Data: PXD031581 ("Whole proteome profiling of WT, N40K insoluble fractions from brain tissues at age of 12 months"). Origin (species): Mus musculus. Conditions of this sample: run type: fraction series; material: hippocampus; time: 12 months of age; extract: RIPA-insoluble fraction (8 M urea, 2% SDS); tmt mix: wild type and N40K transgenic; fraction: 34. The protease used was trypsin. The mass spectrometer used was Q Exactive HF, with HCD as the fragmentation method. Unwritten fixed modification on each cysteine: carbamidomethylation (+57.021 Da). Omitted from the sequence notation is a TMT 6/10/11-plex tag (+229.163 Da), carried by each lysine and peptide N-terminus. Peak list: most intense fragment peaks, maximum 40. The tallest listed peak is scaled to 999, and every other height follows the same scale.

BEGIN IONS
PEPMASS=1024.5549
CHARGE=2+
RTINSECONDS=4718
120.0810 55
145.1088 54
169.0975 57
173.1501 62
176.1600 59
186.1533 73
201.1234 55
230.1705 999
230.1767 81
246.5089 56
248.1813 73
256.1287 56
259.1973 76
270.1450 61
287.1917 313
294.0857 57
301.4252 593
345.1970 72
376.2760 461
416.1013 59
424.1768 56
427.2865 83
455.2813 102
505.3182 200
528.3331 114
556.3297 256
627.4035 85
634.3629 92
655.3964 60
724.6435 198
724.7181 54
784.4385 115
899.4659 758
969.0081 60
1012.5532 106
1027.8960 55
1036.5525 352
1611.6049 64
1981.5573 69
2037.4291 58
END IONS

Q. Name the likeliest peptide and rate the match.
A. GPATVEDLPSAFEEK
Confidence: almost certain, 99%

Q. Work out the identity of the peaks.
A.
- 230.1705: whole tag
- 899.4659: b7
- 376.2760: y1
- 1036.5525: y7
- 287.1917: b1
- 556.3297: b4
- 505.3182: y2
- 784.4385: b6
- 528.3331: a4
- 1012.5532: b8
- 455.2813: b3
- 634.3629: y3
- 627.4035: a5
- 427.2865: a3
- 259.1973: a1
- 270.1450: int PAT
- 655.3964: b5
- 169.0975: int PA
- 256.1287: int PSA
- 120.0810: F immonium
- 201.1234: int TV